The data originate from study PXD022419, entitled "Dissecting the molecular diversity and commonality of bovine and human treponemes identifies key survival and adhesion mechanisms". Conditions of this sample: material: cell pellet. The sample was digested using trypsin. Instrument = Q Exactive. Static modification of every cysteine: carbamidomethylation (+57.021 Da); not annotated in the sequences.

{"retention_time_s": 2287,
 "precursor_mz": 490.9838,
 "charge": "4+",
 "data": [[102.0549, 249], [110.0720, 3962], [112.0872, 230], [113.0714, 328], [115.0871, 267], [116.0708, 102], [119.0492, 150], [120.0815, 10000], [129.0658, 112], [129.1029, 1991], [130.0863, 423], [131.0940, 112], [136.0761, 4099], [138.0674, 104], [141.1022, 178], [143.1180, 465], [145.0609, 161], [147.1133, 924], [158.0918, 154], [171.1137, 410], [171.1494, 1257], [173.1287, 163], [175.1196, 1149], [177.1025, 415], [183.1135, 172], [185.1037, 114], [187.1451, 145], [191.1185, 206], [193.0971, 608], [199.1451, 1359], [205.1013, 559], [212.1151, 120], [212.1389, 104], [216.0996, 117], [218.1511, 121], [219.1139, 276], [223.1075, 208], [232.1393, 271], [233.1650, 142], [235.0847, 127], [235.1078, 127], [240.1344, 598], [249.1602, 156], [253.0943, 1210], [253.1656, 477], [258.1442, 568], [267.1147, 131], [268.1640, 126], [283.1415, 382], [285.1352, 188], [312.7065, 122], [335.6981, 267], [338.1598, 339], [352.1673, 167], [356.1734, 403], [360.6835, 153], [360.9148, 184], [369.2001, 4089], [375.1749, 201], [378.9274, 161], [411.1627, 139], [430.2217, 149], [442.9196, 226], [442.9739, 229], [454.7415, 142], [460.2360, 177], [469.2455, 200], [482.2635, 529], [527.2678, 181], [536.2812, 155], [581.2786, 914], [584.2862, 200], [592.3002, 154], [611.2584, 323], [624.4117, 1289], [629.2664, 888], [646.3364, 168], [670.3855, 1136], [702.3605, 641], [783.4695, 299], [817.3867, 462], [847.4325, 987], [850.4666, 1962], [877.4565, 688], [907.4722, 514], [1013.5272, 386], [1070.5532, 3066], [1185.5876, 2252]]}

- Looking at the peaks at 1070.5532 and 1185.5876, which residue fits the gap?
  The gap amounts to 115.0344; the matching residue is aspartate (D) at residue mass 115.0269.

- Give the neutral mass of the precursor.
  It is 1959.906 Da, since (m/z − 1.00728) × 4 gives that value.

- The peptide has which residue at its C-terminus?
  R = arginine.

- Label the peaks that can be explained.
  175.1196 [y1], 232.1393 [y2], 369.2001 [y3], 185.1037 [y3 2+], 581.2786 [y5], 850.4666 [y7], 1013.5272 [y8], 1070.5532 [y9], 1185.5876 [y10], 219.1139 [b2], 356.1734 [b3], 629.2664 [b6], 158.0918 [y1-NH3], 360.6835 [y6-NH3 2+], 527.2678 [y9-NH3 2+], 584.2862 [y10-H2O 2+], 338.1598 [b3-H2O], 611.2584 [b6-H2O], 191.1185 [a2], 253.0943 [int(HD)], 285.1352 [int(FH)], 411.1627 [int(HDTG)], 110.0720 [Imm-H], 112.0872 [Imm-R-NH3], 120.0815 [Imm-F], 136.0761 [Imm-Y]

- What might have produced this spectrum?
  AFHDTGFDGYIRPDHGR 99%

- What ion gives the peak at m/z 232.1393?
  The annotation at m/z 232.1393 is y2, which stands for the last 2 residues (GR), charge 1+.